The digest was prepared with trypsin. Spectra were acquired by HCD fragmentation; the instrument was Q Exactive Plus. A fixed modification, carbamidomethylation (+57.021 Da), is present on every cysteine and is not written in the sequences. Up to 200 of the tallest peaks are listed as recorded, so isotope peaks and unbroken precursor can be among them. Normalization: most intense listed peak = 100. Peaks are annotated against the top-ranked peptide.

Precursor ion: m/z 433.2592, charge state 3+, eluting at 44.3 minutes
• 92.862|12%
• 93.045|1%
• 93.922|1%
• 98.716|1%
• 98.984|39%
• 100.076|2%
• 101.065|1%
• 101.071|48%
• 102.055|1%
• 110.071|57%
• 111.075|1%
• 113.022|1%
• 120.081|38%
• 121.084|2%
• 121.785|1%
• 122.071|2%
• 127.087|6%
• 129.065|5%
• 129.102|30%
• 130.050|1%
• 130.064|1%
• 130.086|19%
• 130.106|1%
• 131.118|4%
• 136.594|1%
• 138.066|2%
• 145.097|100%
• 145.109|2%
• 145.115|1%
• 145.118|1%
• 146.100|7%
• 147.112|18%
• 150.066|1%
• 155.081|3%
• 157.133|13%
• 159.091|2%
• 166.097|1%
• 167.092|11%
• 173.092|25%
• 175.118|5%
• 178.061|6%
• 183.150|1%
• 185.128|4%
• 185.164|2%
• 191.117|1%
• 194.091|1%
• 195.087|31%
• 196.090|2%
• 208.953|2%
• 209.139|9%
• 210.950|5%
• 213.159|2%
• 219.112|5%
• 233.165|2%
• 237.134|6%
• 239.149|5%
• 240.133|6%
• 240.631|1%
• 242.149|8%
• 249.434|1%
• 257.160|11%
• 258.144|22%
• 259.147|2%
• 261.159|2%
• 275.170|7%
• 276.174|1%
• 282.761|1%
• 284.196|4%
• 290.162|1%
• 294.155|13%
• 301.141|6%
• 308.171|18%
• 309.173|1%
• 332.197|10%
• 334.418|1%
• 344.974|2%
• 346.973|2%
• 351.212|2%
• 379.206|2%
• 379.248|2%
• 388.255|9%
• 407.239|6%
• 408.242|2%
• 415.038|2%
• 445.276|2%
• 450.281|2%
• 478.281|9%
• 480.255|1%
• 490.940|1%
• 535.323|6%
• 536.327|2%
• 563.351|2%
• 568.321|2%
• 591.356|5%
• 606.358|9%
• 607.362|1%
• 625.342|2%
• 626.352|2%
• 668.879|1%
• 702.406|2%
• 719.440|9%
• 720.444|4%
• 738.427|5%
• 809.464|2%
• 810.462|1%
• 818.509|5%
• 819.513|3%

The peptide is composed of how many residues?
Its length is 12 residues.

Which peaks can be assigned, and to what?
147.112 y1+, 275.170 y2+, 388.255 y3+, 535.323 y4+, 606.358 y5+, 719.440 y6+, 818.509 y7+, 173.092 b2+, 480.255 b5+, 240.631 b5++, 290.162 b6++, 129.102 y1-H2O+, 130.086 y1-NH3+, 257.160 y2-H2O+, 258.144 y2-NH3+, 702.406 y6-NH3+, 155.081 b2-H2O+, 145.097 a2+, 157.133 AI-CO internal, 167.092 GH-CO internal, 185.128 AI internal, 185.164 VL-CO internal, 191.117 AF-CO internal, 195.087 GH internal, 209.139 HV-CO internal, 213.159 VL internal, 219.112 AF internal, 233.165 FL-CO internal, 237.134 HV internal, 242.149 LQ internal, 261.159 FL internal, 284.196 VLA internal, 294.155 GHV internal, 308.171 IGH internal, 332.197 LAF internal, 379.206 AIGH internal, 407.239 IGHV internal, 445.276 LAFL internal, 101.071 Imm-Q, 110.071 Imm-H, 120.081 Imm-F, 111.075 Imm-H isotope, 121.084 Imm-F isotope, 196.090 GH internal isotope, 259.147 y2-NH3+ isotope, 276.174 y2+ isotope, 309.173 IGH internal isotope, 408.242 IGHV internal isotope, 536.327 y4+ isotope, 607.362 y5+ isotope, 720.444 y6+ isotope, 819.513 y7+ isotope

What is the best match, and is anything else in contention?
TAIGHVLAFLQK (99%)

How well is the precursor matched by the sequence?
The error is +0.3 ppm relative to the theoretical m/z of 433.2591.

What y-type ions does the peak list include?
y1, y2, y3, y4, y5, y6 and y7.

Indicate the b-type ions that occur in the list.
b2, b5 and b6.